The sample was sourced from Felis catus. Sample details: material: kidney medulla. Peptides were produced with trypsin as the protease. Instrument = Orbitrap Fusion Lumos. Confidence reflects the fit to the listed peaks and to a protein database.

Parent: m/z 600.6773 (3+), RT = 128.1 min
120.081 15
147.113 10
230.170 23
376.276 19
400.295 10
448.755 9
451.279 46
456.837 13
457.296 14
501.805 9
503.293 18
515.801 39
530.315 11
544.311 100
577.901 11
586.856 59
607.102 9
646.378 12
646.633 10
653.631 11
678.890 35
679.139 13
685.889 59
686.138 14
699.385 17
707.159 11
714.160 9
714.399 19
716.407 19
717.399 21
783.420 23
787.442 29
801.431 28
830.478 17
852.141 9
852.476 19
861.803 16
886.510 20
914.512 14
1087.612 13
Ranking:
1) (tmt)-NIQESIVANVVSAAR (prob. 99%)
Mods: a TMT 6/10/11-plex tag on the N-terminus; Molecular formula: C74[13C]4H135N22[15N]O25; Precursor error: -0.2 ppm; Matched intensity: 26%; Cleavages seen: 7 of 14; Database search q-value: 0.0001; Source protein: PDZ domain-containing protein (SYNPO2, A0ABI7XM53); Residues: 1152-1166
Matched peaks:
120.081 15 ?
147.113 10 ?
230.170 23 whole tag
376.276 19 ?
400.295 10 ?
448.755 9 ?
451.279 46 ?
456.837 13 ?
457.296 14 b2
501.805 9 ?
503.293 18 y5
515.801 39 ?
530.315 11 ?
544.311 100 ?
577.901 11 ?
586.856 59 ?
607.102 9 ?
646.378 12 ?
646.633 10 ?
653.631 11 ?
678.890 35 ?
679.139 13 ?
685.889 59 ?
686.138 14 ?
699.385 17 y7-NH3
707.159 11 ?
714.160 9 ?
714.399 19 b4
716.407 19 y7
717.399 21 ?
783.420 23 b5-H2O
787.442 29 y8
801.431 28 b5
830.478 17 ?
852.141 9 ?
852.476 19 ?
861.803 16 ?
886.510 20 y9
914.512 14 b6
1087.612 13 ?